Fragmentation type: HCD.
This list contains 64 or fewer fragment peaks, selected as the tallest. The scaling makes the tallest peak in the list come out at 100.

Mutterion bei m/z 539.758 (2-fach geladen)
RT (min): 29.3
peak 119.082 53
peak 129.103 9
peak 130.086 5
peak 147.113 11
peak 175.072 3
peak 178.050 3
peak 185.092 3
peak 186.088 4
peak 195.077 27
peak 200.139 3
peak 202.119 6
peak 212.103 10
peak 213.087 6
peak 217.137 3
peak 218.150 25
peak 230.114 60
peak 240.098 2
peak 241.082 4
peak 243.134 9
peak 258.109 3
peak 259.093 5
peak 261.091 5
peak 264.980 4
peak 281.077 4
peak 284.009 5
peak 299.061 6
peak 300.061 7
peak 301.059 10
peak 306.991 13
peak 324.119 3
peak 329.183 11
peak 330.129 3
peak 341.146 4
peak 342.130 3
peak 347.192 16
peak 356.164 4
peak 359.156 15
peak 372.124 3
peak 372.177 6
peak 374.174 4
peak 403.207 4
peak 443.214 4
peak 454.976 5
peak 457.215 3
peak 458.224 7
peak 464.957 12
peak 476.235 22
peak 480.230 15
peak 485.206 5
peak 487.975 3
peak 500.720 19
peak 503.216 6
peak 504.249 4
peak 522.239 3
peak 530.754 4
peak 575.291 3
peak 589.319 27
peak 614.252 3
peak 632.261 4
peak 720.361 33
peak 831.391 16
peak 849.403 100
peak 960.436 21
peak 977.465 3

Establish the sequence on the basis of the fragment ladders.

Taking the precursor at m/z 539.758 with its charge of 2+, we get a neutral mass of 1077.501 Da.

y series from the C-terminal end, starting value H2O + H+ (19.018):
y1 147.113: +128.095 = K
y2 218.150: +71.037 = A
y3 347.192: +129.042 = E
y4 476.235: +129.043 = E
y5 589.319: +113.084 = L/I
y6 720.361: +131.042 = M
y7 849.403: +129.042 = E
y8 977.465: +128.062 = Q
Between the last y ion and the whole peptide (MH+): 101.04 = T

The b series goes from the N-terminus, and its starting value is a proton (1.007):
b2 230.114: +229.107 = a gap consistent with Q + T
b3 359.156: +129.042 = E

The matched peptide is TQEMLEEAK, calculated mass 1077.501 Da. Telling L from I takes more than these masses.

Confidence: 99%
Ion assignments: 129.10 y(1)-H2O, 130.09 y(1)-NH3, 147.11 y(1), 200.14 y(2)-H2O, 202.12 a(2), 212.10 b(2)-H2O, 213.09 b(2)-NH3, 218.15 y(2), 230.11 b(2), 240.10 int(QE-H2O), 241.08 int(EE-H2O), 243.13 int(LE), 258.11 int(QE), 259.09 int(EE), 261.09 int(EM), 329.18 y(3)-H2O, 330.13 int(EEA), 341.15 b(3)-H2O, 342.13 b(3)-NH3, 347.19 y(3), 356.16 int(EML-H2O), 359.16 b(3), 372.18 int(LEE), 374.17 int(EML), 443.21 int(LEEA), 458.22 y(4)-H2O, 476.24 y(4), 480.23 y(8)-H2O++, 503.22 int(EMLE), 530.75 precursor-H2O++, 589.32 y(5), 720.36 y(6), 831.39 y(7)-H2O, 849.40 y(7), 960.44 y(8)-NH3, 977.47 y(8)